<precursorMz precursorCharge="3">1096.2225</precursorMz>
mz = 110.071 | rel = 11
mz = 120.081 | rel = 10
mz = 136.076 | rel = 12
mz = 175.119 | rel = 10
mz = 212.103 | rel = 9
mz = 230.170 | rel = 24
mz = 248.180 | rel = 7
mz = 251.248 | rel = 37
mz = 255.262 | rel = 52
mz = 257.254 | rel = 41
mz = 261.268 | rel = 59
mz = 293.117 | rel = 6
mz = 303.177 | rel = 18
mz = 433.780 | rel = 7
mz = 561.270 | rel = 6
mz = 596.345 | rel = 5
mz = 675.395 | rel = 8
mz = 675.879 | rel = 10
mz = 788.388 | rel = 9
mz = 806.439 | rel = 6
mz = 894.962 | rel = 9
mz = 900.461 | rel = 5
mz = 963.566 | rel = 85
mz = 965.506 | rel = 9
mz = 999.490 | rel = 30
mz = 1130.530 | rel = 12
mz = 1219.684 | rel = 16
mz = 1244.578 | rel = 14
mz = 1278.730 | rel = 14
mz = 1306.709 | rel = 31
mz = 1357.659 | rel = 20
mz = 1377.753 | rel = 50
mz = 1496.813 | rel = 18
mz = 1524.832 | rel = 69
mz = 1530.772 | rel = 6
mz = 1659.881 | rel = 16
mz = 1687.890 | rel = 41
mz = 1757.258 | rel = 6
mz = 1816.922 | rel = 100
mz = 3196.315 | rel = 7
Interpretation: [+229.1629]-FNK[+229.1629]DQQSAFYEILNMPNLNEEQR
Probability correct: 0.99
Mods: a TMT 6/10/11-plex tag on the N-terminus and a TMT 6/10/11-plex tag on K3
Calculated mass: 3285.6494 Da
Share of listed intensity explained: 67%
Bonds covered: 15 of 22
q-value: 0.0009
Protein match: Immunoglobulin G-binding protein A (spa, P38507)
Position in protein: 100-122
Protein's organism: Staphylococcus aureus
Stretches of unproven order: F1-D4, P16-N17, L18-N19
Marked peaks: Imm-F at 120.081, Imm-Y at 136.076, y1 at 175.119, int. PN at 212.103, whole tag at 230.170, y2 at 303.177, y4 at 561.270, y6 at 788.388, b11-NH3++ at 900.461, b4 at 963.566, b12++ at 965.506, y8 at 999.490, y9 at 1130.530, b6 at 1219.684, y10 at 1244.578, a7 at 1278.730, b7 at 1306.709, y11 at 1357.659, b8 at 1377.753, b9 at 1524.832, a10 at 1659.881, b10 at 1687.890, b11 at 1816.922

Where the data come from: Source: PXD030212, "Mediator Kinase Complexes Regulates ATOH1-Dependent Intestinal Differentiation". The specimen is from Mus musculus. The sample: material: small intestinal organoids. The digesting enzyme was trypsin. Instrument: Orbitrap Exploris 480.